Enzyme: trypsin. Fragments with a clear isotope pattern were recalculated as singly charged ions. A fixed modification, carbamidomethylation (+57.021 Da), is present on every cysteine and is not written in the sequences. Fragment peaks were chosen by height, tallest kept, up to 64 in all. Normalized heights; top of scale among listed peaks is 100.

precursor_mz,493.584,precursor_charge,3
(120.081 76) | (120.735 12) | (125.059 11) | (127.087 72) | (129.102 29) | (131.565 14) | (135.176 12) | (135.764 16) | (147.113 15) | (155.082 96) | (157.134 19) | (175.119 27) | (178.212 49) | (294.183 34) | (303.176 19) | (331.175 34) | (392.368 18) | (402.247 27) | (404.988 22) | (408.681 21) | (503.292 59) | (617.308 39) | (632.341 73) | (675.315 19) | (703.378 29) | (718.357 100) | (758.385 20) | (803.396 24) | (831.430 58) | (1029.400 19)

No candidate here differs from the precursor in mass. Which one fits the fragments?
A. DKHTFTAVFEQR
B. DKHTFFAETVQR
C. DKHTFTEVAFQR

Result: B, DKHTFFAETVQR.

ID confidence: almost certain, 99%
Peak identities:
120.08: imm(F)
175.12: y1
303.18: y2
402.25: y3
503.29: y4
632.34: y5
703.38: y6